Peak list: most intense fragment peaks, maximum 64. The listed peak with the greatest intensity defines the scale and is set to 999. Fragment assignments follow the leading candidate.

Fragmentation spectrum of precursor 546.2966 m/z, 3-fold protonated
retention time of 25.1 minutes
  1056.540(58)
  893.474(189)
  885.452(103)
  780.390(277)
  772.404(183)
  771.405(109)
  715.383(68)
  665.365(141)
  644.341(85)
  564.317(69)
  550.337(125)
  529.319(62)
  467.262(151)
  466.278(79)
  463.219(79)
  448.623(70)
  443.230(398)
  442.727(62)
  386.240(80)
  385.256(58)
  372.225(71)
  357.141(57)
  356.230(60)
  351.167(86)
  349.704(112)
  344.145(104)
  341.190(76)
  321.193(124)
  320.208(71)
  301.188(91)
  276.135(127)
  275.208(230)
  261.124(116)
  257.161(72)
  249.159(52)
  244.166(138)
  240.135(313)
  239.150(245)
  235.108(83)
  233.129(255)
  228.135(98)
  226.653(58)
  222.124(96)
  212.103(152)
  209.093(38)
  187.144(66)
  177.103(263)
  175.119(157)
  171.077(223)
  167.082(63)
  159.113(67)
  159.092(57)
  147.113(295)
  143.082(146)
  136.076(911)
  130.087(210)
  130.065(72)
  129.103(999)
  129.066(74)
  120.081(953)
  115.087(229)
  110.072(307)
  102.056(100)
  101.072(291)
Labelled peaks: 147.11 = y1 +K | 275.21 = y2 +K | 550.34 = y4 +FQ | 665.37 = y5 +D | 780.39 = y6 +D | 893.47 = y7 +L | 1056.54 = y8 +Y | 257.16 = b2 +QK | 356.23 = b3 +V | 129.10 = y1-H2O | 130.09 = y1-NH3 | 385.26 = y3-H2O | 386.24 = y3-NH3 | 239.15 = b2-H2O | 240.14 = b2-NH3 | 466.28 = b4-H2O | 467.26 = b4-NH3 | 564.32 = b5-NH3 | 101.07 = a1 | 228.14 = VQ internal | 233.13 = PY-CO internal | 261.12 = PY internal | 276.14 = FQ internal | 344.15 = LDD internal | 120.08 = Imm-F | 136.08 = Imm-Y
Candidate sequences:
1. QKVQPYLDDFQKK (0.99)
Chemical formula: C75H117N19O22
Precursor mass error: +3.6 ppm
Matched intensity: 60%
Bonds covered: 9 of 12
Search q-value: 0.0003
Source protein: Apolipoprotein A-I (APOA1, A0A9L0RR06)
Residues: 118-130
Neutral mass: 1635.868 Da

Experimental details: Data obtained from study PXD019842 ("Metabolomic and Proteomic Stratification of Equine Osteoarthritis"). Sample organism: Equus caballus. Conditions of this sample: material: synovial fluid; extract: native (no depletion). Digestion: trypsin. Instrument | Q Exactive.